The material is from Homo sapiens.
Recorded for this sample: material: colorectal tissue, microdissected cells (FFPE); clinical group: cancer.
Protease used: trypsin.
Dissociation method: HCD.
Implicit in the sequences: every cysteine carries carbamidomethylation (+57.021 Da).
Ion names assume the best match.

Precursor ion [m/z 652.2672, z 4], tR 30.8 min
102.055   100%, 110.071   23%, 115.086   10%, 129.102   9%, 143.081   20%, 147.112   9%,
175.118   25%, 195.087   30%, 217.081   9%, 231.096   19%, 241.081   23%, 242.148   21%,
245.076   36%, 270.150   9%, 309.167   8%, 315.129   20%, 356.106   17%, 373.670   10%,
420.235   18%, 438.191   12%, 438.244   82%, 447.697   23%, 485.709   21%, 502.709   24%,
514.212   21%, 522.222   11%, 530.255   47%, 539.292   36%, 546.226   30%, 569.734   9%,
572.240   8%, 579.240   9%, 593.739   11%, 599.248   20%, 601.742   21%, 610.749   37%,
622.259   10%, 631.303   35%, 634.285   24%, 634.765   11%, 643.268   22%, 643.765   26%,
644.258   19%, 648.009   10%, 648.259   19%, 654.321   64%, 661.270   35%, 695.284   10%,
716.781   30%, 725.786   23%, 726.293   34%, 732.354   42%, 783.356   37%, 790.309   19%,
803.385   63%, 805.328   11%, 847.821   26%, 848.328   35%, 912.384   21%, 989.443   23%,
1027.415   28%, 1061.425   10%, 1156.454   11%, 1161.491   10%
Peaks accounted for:
- y(1)+ +K, 147.112
- y(4)+ +PGH, 438.244
- y(5)+ +T, 539.292
- y(5)++, 270.150
- y(6)+ +D, 654.321
- y(7)+ +E, 783.356
- y(8)+ +E, 912.384
- y(9)+ +D, 1027.415
- y(9)++, 514.212
- y(10)+ +E, 1156.454
- y(11)++ +E, 643.268
- b(2)+ +GH, 195.087
- b(6)++, 373.670
- b(7)++ +E, 438.191
- b(8)++ +E, 502.709
- b(9)++ +S, 546.226
- b(10)++ +E, 610.749
- b(11)++ +T, 661.270
- b(12)++ +E, 725.786
- b(13)++ +E, 790.309
- b(14)++ +D, 847.821
- y(1)-H2O+, 129.102
- y(4)-H2O+, 420.235
- y(8)-H2O++, 447.697
- y(10)-H2O++, 569.734
- b(10)-H2O++, 601.742
- b(12)-H2O++, 716.781
- prec-NH3++++, 648.009
- internal ES, 217.081
- internal ET, 231.096
- internal ED, 245.076
- immonium E, 102.055
- immonium H, 110.071
- y(11)++ 13C, 643.765
- prec-NH3++++ 13C, 648.259
- b(12)++ 13C, 726.293
- b(14)++ 13C, 848.328
Plausible peptides:
1. GHRHQ[Deamidated]EEESETEEDEEDTPGHK	firm, 99%
Modifications: deamidation on Q5; Theoretical neutral mass: 2605.0437 Da; Explained intensity: 65%; Cleavages seen: 15 of 21; Protein's organism: Homo sapiens; Residues whose order the peaks leave open: G1-H2, R3-E6, P19-H21